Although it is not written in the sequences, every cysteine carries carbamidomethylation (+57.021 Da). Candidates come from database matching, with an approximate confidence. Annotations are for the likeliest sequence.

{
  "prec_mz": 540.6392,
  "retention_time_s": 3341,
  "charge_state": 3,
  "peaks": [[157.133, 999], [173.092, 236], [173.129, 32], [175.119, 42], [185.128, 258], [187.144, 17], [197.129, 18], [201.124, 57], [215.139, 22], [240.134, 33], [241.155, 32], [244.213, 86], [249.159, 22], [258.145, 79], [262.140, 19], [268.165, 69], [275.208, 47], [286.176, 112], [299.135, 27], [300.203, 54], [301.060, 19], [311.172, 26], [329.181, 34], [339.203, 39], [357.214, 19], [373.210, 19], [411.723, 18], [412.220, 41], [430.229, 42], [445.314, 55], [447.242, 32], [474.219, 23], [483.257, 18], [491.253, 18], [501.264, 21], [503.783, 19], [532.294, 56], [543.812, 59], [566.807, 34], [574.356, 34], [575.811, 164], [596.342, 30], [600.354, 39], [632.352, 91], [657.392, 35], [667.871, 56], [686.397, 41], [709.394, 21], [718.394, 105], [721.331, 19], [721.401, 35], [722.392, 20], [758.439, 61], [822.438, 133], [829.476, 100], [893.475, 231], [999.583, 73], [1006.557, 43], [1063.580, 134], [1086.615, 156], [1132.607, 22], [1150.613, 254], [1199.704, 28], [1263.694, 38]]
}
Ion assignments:
m/z 157.13: a2+
m/z 173.09: internal TA
m/z 173.13: internal IS-CO
m/z 185.13: b2+
m/z 187.14: internal IT-CO
m/z 197.13: internal IT-H2O
m/z 201.12: internal IS
m/z 215.14: internal IT
m/z 240.13: internal ISG-H2O
m/z 258.15: internal ISG
m/z 268.17: b3-H2O+
m/z 275.21: y2+
m/z 286.18: b3+
m/z 329.18: internal AISG
m/z 339.20: b4-H2O+
m/z 357.21: b4+
m/z 373.21: internal TAIS
m/z 411.72: y7++
m/z 445.31: y4+
m/z 447.24: y8++
m/z 503.78: y9++
m/z 532.29: y10++
m/z 543.81: y11-CH4SO++
m/z 566.81: y11-H2O++
m/z 574.36: y5+
m/z 575.81: y11++
m/z 596.34: b7-H2O+
m/z 600.35: y12-CH4SO++
m/z 632.35: y12++
m/z 657.39: y6-CH4SO+
m/z 667.87: y13++
m/z 686.40: y14-CH4SO++
m/z 709.39: y14-H2O++
m/z 718.39: y14++
m/z 758.44: y7-CH4SO+
m/z 822.44: y7+
m/z 829.48: y8-CH4SO+
m/z 893.48: y8+
m/z 999.58: y10-CH4SO+
m/z 1006.56: y9+
m/z 1063.58: y10+
m/z 1086.62: y11-CH4SO+
m/z 1132.61: y11-H2O+
m/z 1150.61: y11+
m/z 1199.70: y12-CH4SO+
m/z 1263.69: y12+
Suggested sequence: AITAISGLATM[Oxidation]EGLKK - 0.99
Modifications: oxidation on M11
Molecular formula: C70H126N18O23S
Error: -0.4 ppm
Intensity explained: 88%
Protein's organism: Entamoeba histolytica
Residues the ladder does not order: A1-I2, T10-M11, G13-L14

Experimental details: Material from Entamoeba histolytica HM-1:IMSS was analysed. Sample details: strain: HM-1:IMSS; material: trophozoites; genotype: HA-EhRacM overexpression; treatment: DSP crosslinking; medium: BIS medium; extract: anti-HA co-immunoprecipitation eluate. Protease for the digest: trypsin. MS/MS acquired on Orbitrap Fusion Lumos.